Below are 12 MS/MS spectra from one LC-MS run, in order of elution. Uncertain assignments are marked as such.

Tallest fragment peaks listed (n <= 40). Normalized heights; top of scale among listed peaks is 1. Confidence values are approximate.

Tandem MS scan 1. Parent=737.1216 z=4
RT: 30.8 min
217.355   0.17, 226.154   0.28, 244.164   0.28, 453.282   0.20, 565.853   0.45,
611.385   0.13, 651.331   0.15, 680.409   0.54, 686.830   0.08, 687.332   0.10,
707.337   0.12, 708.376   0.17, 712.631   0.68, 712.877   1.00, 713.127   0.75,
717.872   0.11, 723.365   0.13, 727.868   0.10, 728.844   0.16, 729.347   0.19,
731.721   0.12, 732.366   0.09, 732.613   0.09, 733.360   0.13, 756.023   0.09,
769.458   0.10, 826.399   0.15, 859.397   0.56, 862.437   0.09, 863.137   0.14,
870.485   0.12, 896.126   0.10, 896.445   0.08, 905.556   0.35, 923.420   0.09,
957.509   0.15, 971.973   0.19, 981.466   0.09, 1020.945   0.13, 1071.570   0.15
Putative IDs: {"TSSGFRAESPGPGSRSSS[+79.9663]PKPKPLPTPR": 0.30, "TSSGFRAESPGPGS[+79.9663]RSSSPKPKPLPTPR": 0.10, "TSSGFRAESPGPGSRSS[+79.9663]SPKPKPLPTPR": 0.05, "TSSGFRAESPGPGSRS[+79.9663]SSPKPKPLPTPR": 0.05}
These differ only in where the modification sits.
Observed mass: 2944.457 Da
Peak identities, taking the likeliest candidate:
680.41 → y6+
905.56 → y8+
453.28 → y8++
565.85 → y10++
707.34 → b7+
923.42 → b9+
1020.95 → b20++
756.02 → b22+++
727.87 → y13-NH3++
728.84 → b15-H2O++
729.35 → b15-NH3++
859.40 → b18-H3PO4++
971.97 → b20-H3PO4++
712.63 → prec-H3PO4++++
732.61 → prec-H2O++++
226.15 → PK internal
712.88 → prec-H3PO4++++ M+1
713.13 → prec-H3PO4++++ M+2

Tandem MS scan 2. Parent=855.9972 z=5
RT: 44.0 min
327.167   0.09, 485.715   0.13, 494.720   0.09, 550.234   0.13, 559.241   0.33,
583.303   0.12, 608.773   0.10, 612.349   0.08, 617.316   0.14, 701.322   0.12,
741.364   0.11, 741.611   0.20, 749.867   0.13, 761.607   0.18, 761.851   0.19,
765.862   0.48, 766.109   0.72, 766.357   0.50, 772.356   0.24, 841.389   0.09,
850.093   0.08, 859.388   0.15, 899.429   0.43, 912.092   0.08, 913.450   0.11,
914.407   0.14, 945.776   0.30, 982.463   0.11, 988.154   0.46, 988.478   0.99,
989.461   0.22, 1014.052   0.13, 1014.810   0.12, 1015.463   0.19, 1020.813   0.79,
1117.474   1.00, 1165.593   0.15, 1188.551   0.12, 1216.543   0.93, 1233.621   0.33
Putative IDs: {"TDRAGAEASEEVPQTSLSSARPGT[+79.9663]PSDHQPQEATQFERK": 0.25, "TDRAGAEASEEVPQTS[+79.9663]LSSARPGTPSDHQPQEATQFERK": 0.20, "TDRAGAEASEEVPQTSLS[+79.9663]SARPGTPSDHQPQEATQFERK": 0.20, "TDRAGAEASEEVPQTSLSS[+79.9663]ARPGTPSDHQPQEATQFERK": 0.20}
These differ only in where the modification sits.
Observed mass: 4274.950 Da
Peak identities, taking the likeliest candidate:
1233.62 → y10+
617.32 → y10++
749.87 → y12++
899.43 → y15++
912.09 → y24+++
945.78 → y25+++
1020.81 → y27+++
701.32 → b7+
772.36 → b8+
859.39 → b9+
494.72 → b10++
1117.47 → b11+
559.24 → b11++
1216.54 → b12+
608.77 → b12++
741.36 → y12-NH3++
841.39 → b9-H2O+
485.72 → b10-H2O++
550.23 → b11-H2O++
1188.55 → a12+
327.17 → PQT internal

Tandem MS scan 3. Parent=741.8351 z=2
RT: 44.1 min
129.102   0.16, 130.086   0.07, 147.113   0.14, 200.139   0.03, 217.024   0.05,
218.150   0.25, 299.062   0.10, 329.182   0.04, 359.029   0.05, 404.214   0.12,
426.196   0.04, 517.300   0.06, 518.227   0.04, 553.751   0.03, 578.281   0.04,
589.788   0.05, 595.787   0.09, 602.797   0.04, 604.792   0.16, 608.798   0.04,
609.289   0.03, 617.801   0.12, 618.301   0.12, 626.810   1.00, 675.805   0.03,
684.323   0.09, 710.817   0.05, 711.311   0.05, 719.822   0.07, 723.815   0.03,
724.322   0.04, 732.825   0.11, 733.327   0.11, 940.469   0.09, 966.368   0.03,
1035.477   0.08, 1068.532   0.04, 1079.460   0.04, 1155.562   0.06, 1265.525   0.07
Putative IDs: {"DDPSQSANLLAEAK plus an aluminium ion in place of three protons (+23.958 Da), site not determined": 0.90}
From protein: Immunoglobulin G-binding protein A (spa, P38507)
Species: Staphylococcus aureus
Observed mass: 1481.656 Da
Peak identities:
147.11 → y1+
218.15 → y2+
940.47 → y9+
1068.53 → y10+
1155.56 → y11+
578.28 → y11++
626.81 → y12++
684.32 → y13++
1265.53 → b12+
129.10 → y1-H2O+
130.09 → y1-NH3+
200.14 → y2-H2O+
617.80 → y12-H2O++
618.30 → y12-NH3++
675.81 → y13-NH3++
733.33 → prec-NH3++

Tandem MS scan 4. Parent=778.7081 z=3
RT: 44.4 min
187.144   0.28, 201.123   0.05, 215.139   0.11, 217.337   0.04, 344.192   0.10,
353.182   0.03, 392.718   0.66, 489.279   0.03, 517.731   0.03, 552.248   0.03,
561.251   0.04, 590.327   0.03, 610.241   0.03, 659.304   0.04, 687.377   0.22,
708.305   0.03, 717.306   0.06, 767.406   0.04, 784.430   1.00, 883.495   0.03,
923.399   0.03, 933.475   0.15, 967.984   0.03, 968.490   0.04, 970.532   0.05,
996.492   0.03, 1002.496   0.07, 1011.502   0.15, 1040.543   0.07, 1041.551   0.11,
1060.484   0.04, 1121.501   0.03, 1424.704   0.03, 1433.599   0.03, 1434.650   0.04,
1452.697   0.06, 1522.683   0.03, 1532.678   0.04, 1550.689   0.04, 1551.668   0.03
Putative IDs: {"TLSS[+79.9663]PSNRPSGEASVPPTSAVGR": 0.98}
Theoretical neutral mass: 2333.1013 Da
Error: +0.5 ppm
Observed mass: 2333.102 Da
Peak identities:
489.28 → y5+
590.33 → y6+
687.38 → y7+
344.19 → y7++
784.43 → y8+
392.72 → y8++
883.50 → y9+
970.53 → y10+
1041.55 → y11+
933.48 → y19++
1060.48 → y21++
215.14 → b2+
923.40 → b8+
1550.69 → b15+
767.41 → y8-NH3+
967.98 → y20-H3PO4++
1011.50 → y21-H3PO4++
1433.60 → b14-H2O+
717.31 → b14-H2O++
1452.70 → b15-H3PO4+
1532.68 → b15-H2O+
187.14 → a2+
1522.68 → a15+
201.12 → LS internal
968.49 → y20-H3PO4++ M+1

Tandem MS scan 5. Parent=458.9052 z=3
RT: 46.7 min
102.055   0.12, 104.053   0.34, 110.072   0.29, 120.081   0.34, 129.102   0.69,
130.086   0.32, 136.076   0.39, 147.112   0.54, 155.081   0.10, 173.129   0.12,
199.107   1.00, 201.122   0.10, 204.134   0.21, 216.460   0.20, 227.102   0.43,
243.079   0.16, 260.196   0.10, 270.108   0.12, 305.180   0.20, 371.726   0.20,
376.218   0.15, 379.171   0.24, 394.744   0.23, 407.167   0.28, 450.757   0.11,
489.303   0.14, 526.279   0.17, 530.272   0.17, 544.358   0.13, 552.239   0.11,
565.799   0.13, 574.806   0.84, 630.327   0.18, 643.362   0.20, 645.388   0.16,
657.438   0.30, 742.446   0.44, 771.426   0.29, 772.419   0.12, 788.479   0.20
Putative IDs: {"PEPGDHPGVLATGK": 0.99}
Theoretical neutral mass: 1373.6939 Da
Error: -0.1 ppm
From protein: Uridine-cytidine kinase 1 (Uck1, P52623)
Species: Mus musculus
Observed mass: 1373.694 Da
Peak identities:
147.11 → y1+
204.13 → y2+
305.18 → y3+
376.22 → y4+
489.30 → y5+
645.39 → y7+
742.45 → y8+
371.73 → y8++
526.28 → y11++
574.81 → y12++
227.10 → b2+
129.10 → y1-H2O+
130.09 → y1-NH3+
565.80 → y12-H2O++
630.33 → y13-H2O++
199.11 → a2+
155.08 → PG internal
270.11 → PGD internal
407.17 → PGDH internal
102.06 → immonium E
110.07 → immonium H

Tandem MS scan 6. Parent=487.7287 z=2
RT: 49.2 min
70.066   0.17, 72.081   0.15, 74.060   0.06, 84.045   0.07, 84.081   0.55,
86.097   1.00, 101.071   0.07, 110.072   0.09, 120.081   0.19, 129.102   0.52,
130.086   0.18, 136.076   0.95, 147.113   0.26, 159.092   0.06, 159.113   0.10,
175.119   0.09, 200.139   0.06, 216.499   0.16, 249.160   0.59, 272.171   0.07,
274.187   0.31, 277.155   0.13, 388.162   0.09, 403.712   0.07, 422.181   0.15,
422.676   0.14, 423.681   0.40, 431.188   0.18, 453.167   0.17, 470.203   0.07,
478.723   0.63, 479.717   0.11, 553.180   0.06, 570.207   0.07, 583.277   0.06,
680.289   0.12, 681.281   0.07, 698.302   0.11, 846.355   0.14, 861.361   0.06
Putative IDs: {"LYDIDVAK + a calcium ion in place of two protons (+37.947 Da) (site open)": 0.90}
From protein: Large ribosomal subunit protein uL23 (Rpl23a, P62751)
Species: Mus musculus
Observed mass: 973.443 Da
Peak identities:
147.11 → y1+
583.28 → y5+
698.30 → y6+
861.36 → y7+
431.19 → y7++
277.16 → b2+
129.10 → y1-H2O+
130.09 → y1-NH3+
200.14 → y2-H2O+
453.17 → y4-NH3+
680.29 → y6-H2O+
681.28 → y6-NH3+
422.18 → y7-H2O++
422.68 → y7-NH3++
249.16 → a2+
478.72 → prec-H2O++
72.08 → immonium V
84.08 → immonium K-NH3
86.10 → immonium L/I
136.08 → immonium Y

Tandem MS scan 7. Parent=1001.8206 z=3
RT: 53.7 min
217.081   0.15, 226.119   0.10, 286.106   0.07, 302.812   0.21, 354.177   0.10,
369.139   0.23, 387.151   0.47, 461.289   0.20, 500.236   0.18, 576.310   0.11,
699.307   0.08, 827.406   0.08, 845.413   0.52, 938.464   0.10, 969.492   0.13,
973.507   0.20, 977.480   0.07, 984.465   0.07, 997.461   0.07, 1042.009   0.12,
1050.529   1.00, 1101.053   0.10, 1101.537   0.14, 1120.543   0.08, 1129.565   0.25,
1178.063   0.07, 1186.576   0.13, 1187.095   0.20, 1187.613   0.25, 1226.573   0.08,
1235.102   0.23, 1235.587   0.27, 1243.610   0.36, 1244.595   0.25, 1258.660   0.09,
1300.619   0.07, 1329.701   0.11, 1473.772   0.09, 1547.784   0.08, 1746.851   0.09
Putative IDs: {"N[+0.9840]TSTINNGTPQQAQSMAATIKPGDDWKK": 0.98}
Theoretical neutral mass: 3002.4404 Da
Error: -0.1 ppm
From protein: Probable ATP-dependent RNA helicase DDX6 (Ddx6, P54823)
Species: Mus musculus
Observed mass: 3002.440 Da
Peak identities:
461.29 → y3+
576.31 → y4+
845.41 → y7+
973.51 → y8+
1258.66 → y11+
1329.70 → y12+
1547.78 → y14+
1746.85 → y16+
1050.53 → y19++
1101.05 → y20++
1129.57 → y21++
1186.58 → y22++
1243.61 → y23++
217.08 → b2+
827.41 → y7-H2O+
1042.01 → y19-NH3++
1120.54 → y21-H2O++
1178.06 → y22-NH3++
1235.10 → y23-NH3++
286.11 → b3-H2O+
387.15 → b4-H2O+
500.24 → b5-H2O+
226.12 → PQ internal
354.18 → PQQ internal
699.31 → PGDDWK internal

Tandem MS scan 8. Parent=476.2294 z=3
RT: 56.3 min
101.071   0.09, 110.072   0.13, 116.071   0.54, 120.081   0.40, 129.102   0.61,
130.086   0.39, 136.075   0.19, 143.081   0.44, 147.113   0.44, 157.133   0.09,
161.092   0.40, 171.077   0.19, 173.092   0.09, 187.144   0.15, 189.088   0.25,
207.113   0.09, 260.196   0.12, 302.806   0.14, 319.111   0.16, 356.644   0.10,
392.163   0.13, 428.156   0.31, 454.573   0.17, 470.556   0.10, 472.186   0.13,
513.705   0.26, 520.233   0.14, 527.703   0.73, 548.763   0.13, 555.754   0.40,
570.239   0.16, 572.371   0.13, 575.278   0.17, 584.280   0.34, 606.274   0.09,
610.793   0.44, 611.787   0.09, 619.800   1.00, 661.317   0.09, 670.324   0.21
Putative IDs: {"STAALEEDAQILK + a calcium ion in place of two protons (+37.947 Da) (site open)": 0.90}
Observed mass: 1425.666 Da
Peak identities:
147.11 → y1+
260.20 → y2+
187.14 → y3++
572.37 → y5+
548.76 → y9++
584.28 → y10++
619.80 → y11++
670.32 → y12++
189.09 → b2+
129.10 → y1-H2O+
130.09 → y1-NH3+
575.28 → y10-H2O++
610.79 → y11-H2O++
661.32 → y12-H2O++
171.08 → b2-H2O+
161.09 → a2+
470.56 → prec-NH3+++
143.08 → AA internal
173.09 → TA internal
101.07 → immonium Q

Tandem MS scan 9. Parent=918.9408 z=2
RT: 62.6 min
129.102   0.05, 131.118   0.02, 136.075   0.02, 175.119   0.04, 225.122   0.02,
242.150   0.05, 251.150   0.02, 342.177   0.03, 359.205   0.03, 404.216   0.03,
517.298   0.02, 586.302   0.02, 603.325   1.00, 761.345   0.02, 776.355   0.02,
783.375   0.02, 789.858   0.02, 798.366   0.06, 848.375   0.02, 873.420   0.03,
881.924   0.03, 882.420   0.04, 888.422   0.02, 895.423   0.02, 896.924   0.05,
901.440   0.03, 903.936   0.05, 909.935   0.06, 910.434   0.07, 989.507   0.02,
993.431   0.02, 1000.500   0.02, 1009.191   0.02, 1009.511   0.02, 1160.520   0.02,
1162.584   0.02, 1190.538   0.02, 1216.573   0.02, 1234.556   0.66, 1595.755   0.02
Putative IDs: {"LQPSSSPETGLDPFPSR and a sodium ion in place of a proton (+21.982 Da), position not fixed by the fragments": 0.40}
Observed mass: 1835.867 Da
Peak identities:
175.12 → y1+
359.21 → y3+
603.33 → y5+
989.51 → y9+
798.37 → y15++
242.15 → b2+
848.38 → b8+
1234.56 → b12+
342.18 → y3-NH3+
586.30 → y5-NH3+
789.86 → y15-NH3++
225.12 → b2-NH3+
909.94 → prec-H2O++
910.43 → prec-NH3++

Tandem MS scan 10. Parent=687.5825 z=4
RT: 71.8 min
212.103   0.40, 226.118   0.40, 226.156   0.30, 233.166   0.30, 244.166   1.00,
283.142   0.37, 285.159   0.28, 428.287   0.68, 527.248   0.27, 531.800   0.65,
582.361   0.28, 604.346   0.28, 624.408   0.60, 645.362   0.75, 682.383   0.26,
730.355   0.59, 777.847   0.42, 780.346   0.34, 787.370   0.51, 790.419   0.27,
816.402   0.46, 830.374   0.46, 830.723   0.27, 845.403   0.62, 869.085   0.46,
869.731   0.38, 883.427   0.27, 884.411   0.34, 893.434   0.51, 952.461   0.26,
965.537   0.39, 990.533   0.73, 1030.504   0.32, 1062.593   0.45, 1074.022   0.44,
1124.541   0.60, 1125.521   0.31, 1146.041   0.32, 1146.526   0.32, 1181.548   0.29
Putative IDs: {"AAASAQTSSAVETLPMMPPQSAPIQPK + a calcium ion in place of two protons (+37.947 Da) (site open)": 0.40}
Observed mass: 2746.301 Da
Peak identities:
244.17 → y2+
582.36 → y5+
965.54 → y9+
1062.59 → y10+
531.80 → y10++
1030.50 → y19++
1074.02 → y20++
1124.54 → y21++
226.16 → y2-H2O+
283.14 → b4-H2O+

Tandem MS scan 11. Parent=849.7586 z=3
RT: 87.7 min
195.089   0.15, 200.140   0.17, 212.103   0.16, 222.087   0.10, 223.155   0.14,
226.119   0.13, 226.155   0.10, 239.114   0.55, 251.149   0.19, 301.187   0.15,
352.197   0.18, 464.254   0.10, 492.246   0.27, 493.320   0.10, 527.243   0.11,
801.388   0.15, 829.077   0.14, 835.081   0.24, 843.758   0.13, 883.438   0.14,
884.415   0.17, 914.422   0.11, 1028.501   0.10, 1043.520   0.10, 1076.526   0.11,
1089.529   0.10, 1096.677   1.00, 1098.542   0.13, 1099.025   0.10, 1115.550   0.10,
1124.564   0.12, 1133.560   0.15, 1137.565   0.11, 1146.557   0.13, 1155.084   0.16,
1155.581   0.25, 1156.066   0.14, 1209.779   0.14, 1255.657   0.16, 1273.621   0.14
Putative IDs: {"THLTELQRFLDTAFDLDAFKK with a potassium ion in place of a proton (+37.956 Da); the site is not settled": 0.40}
Observed mass: 2546.254 Da
Peak identities:
1098.54 → y18++
1155.08 → y19++
239.11 → b2+
352.20 → b3+
1089.53 → y18-H2O++
843.76 → prec-H2O+++
1155.58 → y19++ M+1

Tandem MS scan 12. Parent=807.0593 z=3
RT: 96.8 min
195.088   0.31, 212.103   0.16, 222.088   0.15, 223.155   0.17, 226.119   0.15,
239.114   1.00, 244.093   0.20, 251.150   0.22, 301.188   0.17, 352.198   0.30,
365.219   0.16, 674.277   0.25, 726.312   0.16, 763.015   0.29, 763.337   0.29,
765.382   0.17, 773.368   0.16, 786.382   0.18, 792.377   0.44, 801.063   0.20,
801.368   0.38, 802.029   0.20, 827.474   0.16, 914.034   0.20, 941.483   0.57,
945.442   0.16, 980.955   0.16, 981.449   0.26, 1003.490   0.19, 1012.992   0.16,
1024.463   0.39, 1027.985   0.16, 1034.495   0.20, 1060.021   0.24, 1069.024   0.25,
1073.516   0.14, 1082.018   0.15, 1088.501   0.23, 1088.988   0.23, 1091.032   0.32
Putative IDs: {"THLTELQRFLDTAFDLDAFK and a calcium ion in place of two protons (+37.947 Da), position not fixed by the fragments": 0.40}
Observed mass: 2418.156 Da
Peak identities:
365.22 → y3+
1034.50 → y17++
1091.03 → y18++
239.11 → b2+
352.20 → b3+
1027.99 → b17++
1082.02 → y18-H2O++
801.06 → prec-H2O+++

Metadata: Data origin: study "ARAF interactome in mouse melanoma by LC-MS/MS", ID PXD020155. Origin (species): Mus musculus. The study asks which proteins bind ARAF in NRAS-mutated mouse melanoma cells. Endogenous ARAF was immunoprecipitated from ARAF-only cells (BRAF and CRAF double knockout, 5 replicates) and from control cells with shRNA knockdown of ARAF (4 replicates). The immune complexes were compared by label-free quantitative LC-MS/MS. Experimental condition: strain: NRAS-mutated mouse melanoma cells; material: cultured melanoma cells; medium: HAM F-12 with 10% fetal bovine serum; extract: anti-ARAF immunoprecipitation, on-bead tryptic digest. The digest was prepared with trypsin. Data were collected with HCD fragmentation on Q Exactive HF-X.